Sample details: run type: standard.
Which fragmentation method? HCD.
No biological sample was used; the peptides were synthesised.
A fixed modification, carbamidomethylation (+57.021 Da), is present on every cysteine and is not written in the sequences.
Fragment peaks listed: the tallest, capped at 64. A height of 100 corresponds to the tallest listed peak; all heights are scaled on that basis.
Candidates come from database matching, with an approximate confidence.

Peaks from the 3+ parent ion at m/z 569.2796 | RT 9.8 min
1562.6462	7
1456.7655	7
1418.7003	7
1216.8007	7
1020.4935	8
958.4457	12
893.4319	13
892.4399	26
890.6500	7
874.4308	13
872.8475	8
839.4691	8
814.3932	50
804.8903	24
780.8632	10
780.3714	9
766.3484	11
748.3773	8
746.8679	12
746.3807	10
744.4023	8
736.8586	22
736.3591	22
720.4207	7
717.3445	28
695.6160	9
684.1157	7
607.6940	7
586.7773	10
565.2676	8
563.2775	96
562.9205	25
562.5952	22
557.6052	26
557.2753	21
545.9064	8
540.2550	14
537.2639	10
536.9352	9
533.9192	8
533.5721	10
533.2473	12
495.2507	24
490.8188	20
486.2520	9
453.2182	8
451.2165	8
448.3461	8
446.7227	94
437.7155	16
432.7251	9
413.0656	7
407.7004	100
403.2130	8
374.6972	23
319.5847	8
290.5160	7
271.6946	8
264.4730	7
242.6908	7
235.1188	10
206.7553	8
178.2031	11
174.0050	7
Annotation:
717.3445 → y6
814.3932 → y7 +P
407.7004 → y7^2
451.2165 → y8^2 +S
958.4457 → y9 +G
736.3591 → y14^2
804.8903 → y15^2 +H
235.1188 → b2 +PH
748.3773 → b7
374.6972 → b7^2
892.4399 → b9 +GS
446.7227 → b9^2
495.2507 → b10^2 +P
780.3714 → b15^2
874.4308 → b9-H2O
437.7155 → b9-H2O^2
563.2775 → prec-H2O^3
736.8586 → y14^2 iso1
Suggested sequence: PHRTQGAGSPPETNEK
How sure: highly likely
Mods: none | Elemental formula: C70H112N24O26 | Monoisotopic mass: 1704.8180 Da | Share of listed intensity explained: 56% | Residues the ladder does not order: R3-A7, P11-E15